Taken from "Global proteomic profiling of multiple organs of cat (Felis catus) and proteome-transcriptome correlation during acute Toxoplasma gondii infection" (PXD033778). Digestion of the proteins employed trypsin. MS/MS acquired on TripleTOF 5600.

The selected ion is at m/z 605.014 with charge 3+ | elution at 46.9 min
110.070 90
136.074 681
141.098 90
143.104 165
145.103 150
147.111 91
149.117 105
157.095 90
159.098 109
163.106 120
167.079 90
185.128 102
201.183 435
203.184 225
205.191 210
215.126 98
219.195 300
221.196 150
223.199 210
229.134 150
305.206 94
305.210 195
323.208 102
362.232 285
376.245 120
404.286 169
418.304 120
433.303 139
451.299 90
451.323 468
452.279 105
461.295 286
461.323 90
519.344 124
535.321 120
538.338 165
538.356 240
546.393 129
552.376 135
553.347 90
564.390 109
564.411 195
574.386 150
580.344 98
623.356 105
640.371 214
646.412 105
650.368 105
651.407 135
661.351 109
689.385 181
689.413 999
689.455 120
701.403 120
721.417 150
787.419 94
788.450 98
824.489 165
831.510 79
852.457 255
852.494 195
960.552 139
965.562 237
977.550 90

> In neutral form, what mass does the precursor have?
1812.020 Da, i.e. (m/z − 1.00728) × 3.

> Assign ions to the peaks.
{"immonium Y": 136.074, "whole tag": 305.210, "b1": 362.232, "a2": 433.303, "y1": 451.323, "b2": 461.295, "y2": 538.356, "a3": 546.393, "b3": 574.386, "b4": 689.413, "y3": 701.403, "b6": 965.562}

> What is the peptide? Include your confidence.
(itraq8)-GVIDYIFYSK(itraq8) - confident

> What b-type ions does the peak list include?
b1, b2, b3, b4 and b6.

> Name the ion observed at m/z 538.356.
That peak, m/z 538.356, is y2: the last 2 residues (SK), charge 1+.

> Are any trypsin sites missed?
Zero missed sites.

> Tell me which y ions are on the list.
y1, y2 and y3.